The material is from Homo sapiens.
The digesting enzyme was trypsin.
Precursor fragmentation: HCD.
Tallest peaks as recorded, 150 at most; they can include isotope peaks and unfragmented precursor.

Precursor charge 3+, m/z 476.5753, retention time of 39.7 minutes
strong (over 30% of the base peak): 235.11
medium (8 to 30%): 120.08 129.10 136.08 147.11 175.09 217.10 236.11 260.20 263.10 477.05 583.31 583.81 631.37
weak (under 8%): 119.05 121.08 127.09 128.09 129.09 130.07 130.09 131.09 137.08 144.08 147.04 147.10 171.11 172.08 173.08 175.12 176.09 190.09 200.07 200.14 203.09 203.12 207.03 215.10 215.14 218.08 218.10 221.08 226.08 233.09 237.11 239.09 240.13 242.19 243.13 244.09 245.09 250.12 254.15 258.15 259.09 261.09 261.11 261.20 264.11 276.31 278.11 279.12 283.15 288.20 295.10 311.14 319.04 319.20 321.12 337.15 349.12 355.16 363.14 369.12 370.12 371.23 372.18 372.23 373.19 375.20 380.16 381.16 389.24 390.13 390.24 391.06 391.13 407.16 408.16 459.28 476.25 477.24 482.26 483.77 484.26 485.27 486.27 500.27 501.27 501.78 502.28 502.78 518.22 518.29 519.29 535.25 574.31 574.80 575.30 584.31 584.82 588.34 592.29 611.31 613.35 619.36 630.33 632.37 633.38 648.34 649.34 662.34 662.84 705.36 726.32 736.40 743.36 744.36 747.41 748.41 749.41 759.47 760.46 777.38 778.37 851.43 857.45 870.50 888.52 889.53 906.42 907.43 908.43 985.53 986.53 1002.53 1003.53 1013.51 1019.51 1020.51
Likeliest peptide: DFYNEKLEEIK (confidence 0.99)
PTMs: none
Calculated monoisotopic mass: 1426.6980 Da
Mass error: +4.2 ppm
Species: Homo sapiens
Observed mass: 1426.704 Da
Stretches of unproven order: D1-F2
Fragment ions: y1 (147.11), y2 (260.20), y3 (389.24), y4 (518.29), y5 (631.37), y6 (759.47), y7 (888.52), y8++ (501.78), y9++ (583.31), b2 (263.10), y1-H2O (129.10), y1-NH3 (130.09), y2-H2O (242.19), y3-H2O (371.23), y4-H2O (500.27), y5-H2O (613.35), y7-H2O (870.50), y8-NH3 (985.53), y9-H2O++ (574.31), y9-NH3++ (574.80), y10-NH3++ (648.34), b2-H2O (245.09), a2 (235.11), int(LE-CO) (215.14), int(NE-H2O) (226.08), int(EK-H2O) (240.13), int(LE) (243.13), int(NE) (244.09), int(YN-CO) (250.12), int(EK) (258.15), int(EE) (259.09), int(YN) (278.11), int(FY-CO) (283.15), int(FY) (311.14), int(LEE) (372.18), int(YNE) (407.16), int(NEKL) (485.27), int(YNEK) (535.25), imm(F) (120.08), imm(Y) (136.08), imm(F) iso1 (121.08), y1-NH3 iso1 (131.09), imm(Y) iso1 (137.08), a2 iso1 (236.11), a2 iso2 (237.11), y2 iso1 (261.20), b2 iso1 (264.11), int(YN) iso1 (279.12), y3-H2O iso1 (372.23), int(LEE) iso1 (373.19), y3 iso1 (390.24), int(YNE) iso1 (408.16), y4-H2O iso1 (501.27), y8++ iso1 (502.28), y8++ iso2 (502.78), y4 iso1 (519.29), y9++ iso1 (583.81), y9++ iso2 (584.31), y9++ iso3 (584.82), y5 iso1 (632.37), y5 iso2 (633.38), y8-NH3 iso1 (986.53)